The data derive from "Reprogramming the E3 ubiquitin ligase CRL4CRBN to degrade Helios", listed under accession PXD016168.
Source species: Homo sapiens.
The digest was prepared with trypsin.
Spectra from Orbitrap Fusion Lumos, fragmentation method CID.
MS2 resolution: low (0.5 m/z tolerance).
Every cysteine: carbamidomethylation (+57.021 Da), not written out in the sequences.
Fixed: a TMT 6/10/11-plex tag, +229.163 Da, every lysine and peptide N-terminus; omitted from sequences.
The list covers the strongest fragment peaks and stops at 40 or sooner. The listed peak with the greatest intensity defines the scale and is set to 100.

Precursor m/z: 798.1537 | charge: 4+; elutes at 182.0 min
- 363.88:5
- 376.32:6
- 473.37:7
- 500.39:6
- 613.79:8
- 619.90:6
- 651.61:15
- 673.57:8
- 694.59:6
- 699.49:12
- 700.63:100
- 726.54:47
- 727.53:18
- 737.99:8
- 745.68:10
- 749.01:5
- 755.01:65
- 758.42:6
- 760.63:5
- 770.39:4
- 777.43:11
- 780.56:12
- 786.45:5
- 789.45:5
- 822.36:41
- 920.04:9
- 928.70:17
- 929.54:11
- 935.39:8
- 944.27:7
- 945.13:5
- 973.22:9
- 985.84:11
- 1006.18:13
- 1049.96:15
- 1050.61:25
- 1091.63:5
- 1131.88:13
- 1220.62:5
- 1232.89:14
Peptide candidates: {"ESIHEGAVTHTFCGTIEYMAPEILVR": "90%"}
Calculated monoisotopic mass: 3188.5837 Da; Matched intensity: 70%; Bond coverage: 7 of 25; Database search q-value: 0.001; Precursor neutral mass: 3188.586 Da; Order not shown by the fragments: E1-I16, M19-A20, P21-E22
Annotated peaks: 363.88 -> y6 2+ | 500.39 -> y4 | 700.63 -> b17 3+ | 726.54 -> y6 | 727.53 -> y6 13C | 755.01 -> b18 3+ | 780.56 -> y7-NH3 | 822.36 -> b20 3+ | 920.04 -> b15-H2O 2+ | 928.70 -> y8 or b15 2+ | 935.39 -> b7-H2O or b23 3+ | 973.22 -> b24 3+ | 985.84 -> b16 2+ | 1006.18 -> b25 3+ | 1049.96 -> b17 2+ | 1091.63 -> y9 | 1131.88 -> b18 2+ | 1220.62 -> y10 | 1232.89 -> b20 2+